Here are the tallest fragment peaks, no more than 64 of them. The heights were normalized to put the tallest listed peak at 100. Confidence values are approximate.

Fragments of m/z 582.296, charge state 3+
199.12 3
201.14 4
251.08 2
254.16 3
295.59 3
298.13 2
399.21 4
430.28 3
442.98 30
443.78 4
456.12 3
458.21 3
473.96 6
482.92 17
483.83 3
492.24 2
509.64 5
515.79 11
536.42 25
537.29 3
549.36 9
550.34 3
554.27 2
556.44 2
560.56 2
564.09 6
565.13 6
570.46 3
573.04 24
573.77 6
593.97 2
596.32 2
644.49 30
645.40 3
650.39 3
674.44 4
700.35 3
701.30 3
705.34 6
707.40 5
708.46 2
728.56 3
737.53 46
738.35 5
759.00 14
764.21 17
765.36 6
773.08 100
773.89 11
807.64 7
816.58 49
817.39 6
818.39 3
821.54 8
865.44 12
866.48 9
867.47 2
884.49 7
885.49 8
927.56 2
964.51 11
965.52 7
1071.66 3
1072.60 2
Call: ISAWTDPGVIN[+0.9840]GEKEK (95%)
Modified residues: deamidation on N11; Molecular formula: C77H121N19O27; Monoisotopic mass: 1743.8679 Da; Matched intensity: 51%; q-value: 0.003; Order not shown by the fragments: P7-V9, N11-K16
Labelled peaks: 773.08 -> y14^2, 816.58 -> y15^2, 737.53 -> y13^2, 644.49 -> y12^2, 536.42 -> y10^2, 764.21 -> y14-H2O^2 or y14-NH3^2, 515.79 -> y14^3, 705.34 -> y6, 201.14 -> b2, 674.44 -> b6, 1071.66 -> y10, 254.16 -> b3-H2O, 458.21 -> b4, 1072.60 -> y10 iso1, 927.56 -> b9, 593.97 -> y11^2

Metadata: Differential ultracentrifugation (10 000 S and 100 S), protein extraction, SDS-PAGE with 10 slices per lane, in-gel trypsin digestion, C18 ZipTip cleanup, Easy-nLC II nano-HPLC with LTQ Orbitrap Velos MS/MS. Conditions of this sample: run type: fraction series; organism: Methanosaeta and Candidatus Velamenicoccus archaeovorus (enrichment culture); material: cells; medium: methanogenic medium with limonene as carbon source; extract: 10 000 S pellet (10kS cells); fraction: gel slice 01. The proteins were cleaved with trypsin. Which instrument and fragmentation? LTQ Orbitrap Velos and CID. Fragment masses are of low resolution, good to about 0.5 m/z.